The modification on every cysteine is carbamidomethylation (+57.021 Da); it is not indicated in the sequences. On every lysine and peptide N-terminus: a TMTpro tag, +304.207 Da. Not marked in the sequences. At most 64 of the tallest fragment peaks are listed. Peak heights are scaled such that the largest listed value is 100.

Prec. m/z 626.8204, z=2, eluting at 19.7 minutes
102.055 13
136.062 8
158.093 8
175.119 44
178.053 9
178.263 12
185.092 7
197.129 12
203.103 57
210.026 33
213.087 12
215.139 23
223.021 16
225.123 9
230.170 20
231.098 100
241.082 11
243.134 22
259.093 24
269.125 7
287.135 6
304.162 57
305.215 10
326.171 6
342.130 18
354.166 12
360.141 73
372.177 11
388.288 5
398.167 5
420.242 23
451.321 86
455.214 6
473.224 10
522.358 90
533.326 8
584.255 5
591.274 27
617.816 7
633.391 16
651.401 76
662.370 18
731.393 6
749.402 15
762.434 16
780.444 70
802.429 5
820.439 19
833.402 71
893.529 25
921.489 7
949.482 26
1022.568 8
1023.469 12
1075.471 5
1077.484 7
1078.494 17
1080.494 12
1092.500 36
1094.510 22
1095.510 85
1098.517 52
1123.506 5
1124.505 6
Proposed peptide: DLESAEER (very high)
PTMs: only the fixed ones | Monoisotopic mass: 1251.6268 Da | Cleavages seen: 7 of 7 | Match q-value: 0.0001 | Species: Mus musculus | Measured neutral mass: 1251.626 Da | Order taken from the database: none
Peak labels:
E immonium: 102.055
y1-NH3: 158.093
y1: 175.119
y2-NH3: 287.135
y2: 304.162
intact tag: 305.215
b1: 420.242
b2: 533.326
y5: 591.274
p-H2O 2+: 617.816
b3: 662.370
b4-H2O: 731.393
b4: 749.402
b5-H2O: 802.429
b5: 820.439
y7: 833.402
a6: 921.489
b6: 949.482

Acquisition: Species sampled: Mus musculus. The sample: material: heart. Proteins were digested with trypsin. Setup: Orbitrap Fusion Lumos, HCD.